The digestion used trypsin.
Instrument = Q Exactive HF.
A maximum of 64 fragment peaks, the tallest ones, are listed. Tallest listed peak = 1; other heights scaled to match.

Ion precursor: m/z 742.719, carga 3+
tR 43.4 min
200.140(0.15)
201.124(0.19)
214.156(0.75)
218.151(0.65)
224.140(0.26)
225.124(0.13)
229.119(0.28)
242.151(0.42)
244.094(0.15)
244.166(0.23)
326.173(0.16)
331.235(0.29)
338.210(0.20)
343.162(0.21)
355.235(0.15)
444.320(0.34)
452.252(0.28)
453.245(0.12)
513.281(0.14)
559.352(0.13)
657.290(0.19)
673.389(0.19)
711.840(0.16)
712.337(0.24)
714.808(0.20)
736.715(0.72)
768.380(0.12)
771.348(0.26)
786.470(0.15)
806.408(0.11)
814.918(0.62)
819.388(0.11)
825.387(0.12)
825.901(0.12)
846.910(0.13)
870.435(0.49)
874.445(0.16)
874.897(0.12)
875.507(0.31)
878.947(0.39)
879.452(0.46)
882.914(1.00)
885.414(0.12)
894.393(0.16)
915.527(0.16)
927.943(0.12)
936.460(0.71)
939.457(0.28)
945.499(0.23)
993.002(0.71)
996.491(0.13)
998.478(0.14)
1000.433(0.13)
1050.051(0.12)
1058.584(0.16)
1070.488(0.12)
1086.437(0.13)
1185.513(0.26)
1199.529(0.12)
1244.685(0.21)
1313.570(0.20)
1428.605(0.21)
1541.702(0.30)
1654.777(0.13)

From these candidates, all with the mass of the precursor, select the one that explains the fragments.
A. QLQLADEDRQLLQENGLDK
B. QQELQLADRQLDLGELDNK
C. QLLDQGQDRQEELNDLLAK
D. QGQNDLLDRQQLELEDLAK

C - QLLDQGQDRQEELNDLLAK. Compare the matched b and y ions: 2 for A, 0 for B, 12 for C and 3 for D.

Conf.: high, 99%
Matched peaks: 218.151 y2+ +AK, 331.235 y3+ +L, 444.320 y4+ +L, 559.352 y5+ +D, 673.389 y6+ +N, 786.470 y7+ +L, 814.918 y14++, 878.947 y15++ +Q, 936.460 y16++ +D, 993.002 y17++ +L, 242.151 b2+ +QL, 355.235 b3+ +L, 200.140 y2-H2O+, 201.124 y2-NH3+, 806.408 y14-NH3++, 870.435 y15-NH3++, 927.943 y16-NH3++, 224.140 b2-H2O+, 225.124 b2-NH3+, 338.210 b3-NH3+, 452.252 b4-H2O+, 711.840 b12-H2O++, 768.380 b13-H2O++, 882.914 b15-H2O++, 939.457 b16-H2O++, 996.491 b17-NH3++, 214.156 a2+, 736.715 precursor-H2O+++, 229.119 internal LD, 244.094 internal DQ, 343.162 internal LND, 712.337 b12-H2O++ M+1, 879.452 y15++ M+1